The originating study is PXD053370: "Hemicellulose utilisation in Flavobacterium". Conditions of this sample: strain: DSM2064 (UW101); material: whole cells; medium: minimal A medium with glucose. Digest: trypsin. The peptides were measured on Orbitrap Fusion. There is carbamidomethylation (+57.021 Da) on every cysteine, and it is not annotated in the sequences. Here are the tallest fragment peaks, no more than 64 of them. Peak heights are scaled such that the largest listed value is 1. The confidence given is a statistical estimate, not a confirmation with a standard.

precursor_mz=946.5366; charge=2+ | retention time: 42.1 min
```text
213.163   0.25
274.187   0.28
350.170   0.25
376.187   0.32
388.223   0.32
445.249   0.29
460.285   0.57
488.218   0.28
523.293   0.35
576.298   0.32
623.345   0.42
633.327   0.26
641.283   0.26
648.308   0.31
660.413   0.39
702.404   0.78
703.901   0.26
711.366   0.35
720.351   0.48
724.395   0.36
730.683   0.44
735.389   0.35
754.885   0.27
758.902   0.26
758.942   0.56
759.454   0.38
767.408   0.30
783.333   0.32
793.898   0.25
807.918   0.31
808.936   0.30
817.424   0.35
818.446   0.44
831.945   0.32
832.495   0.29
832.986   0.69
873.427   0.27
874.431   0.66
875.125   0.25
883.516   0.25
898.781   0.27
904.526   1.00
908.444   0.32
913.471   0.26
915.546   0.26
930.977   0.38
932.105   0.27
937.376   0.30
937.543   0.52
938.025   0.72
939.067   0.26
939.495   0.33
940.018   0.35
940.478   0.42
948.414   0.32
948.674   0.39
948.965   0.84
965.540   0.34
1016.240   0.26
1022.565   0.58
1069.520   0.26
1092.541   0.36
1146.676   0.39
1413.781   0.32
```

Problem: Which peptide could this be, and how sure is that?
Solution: EVFISGLNKPFGMLVLK
Confidence: very strong, 99%

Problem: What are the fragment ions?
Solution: 376.187 b3, 576.298 b5, 633.327 b6, 660.413 y6, 702.404 y13^2+, 758.902 b14-17^2+, 758.942 y14^2+, 767.408 b14^2+, 832.495 y15^2+, 904.526 y8, 937.543 precursor-18^2+, 938.025 precursor-17^2+, 1146.676 y10

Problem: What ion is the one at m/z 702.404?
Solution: That's y13^2+ at m/z 702.404, in other words the last 13 residues (SGLNKPFGMLVLK), charge 2+.